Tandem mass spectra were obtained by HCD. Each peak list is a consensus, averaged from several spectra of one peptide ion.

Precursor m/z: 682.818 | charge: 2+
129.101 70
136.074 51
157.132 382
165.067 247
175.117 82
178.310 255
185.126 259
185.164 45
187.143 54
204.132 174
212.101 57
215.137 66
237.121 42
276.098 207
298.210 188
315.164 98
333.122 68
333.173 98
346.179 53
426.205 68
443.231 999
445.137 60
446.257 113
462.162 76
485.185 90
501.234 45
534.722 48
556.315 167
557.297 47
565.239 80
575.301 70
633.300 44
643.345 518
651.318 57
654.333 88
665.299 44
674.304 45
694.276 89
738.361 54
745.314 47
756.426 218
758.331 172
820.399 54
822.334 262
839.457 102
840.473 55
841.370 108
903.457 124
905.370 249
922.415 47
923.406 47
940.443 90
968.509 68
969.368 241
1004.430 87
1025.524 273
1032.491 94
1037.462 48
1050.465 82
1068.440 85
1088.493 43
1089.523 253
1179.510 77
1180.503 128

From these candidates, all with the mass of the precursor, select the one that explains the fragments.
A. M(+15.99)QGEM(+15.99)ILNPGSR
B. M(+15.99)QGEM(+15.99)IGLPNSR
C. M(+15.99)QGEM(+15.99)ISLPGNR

Result: C, M(+15.99)QGEM(+15.99)ISLPGNR. Matched fragment ions of the b and y series: 9 for A, 9 for B and 12 for C.

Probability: 99%
Peak assignments:
175.117 y1
212.101 b2-64
276.098 b2
333.122 b3
346.179 y3
426.205 y4-17
443.231 y4
445.137 b4-17
462.162 b4
556.315 y5
643.345 y6
674.304 prec-17(2+)
745.314 b7-64
756.426 y7
839.457 y8-64
840.473 y8-64 13C
903.457 y8
905.370 b8-17
968.509 y9-64
1025.524 y10-64
1032.491 y9
1089.523 y10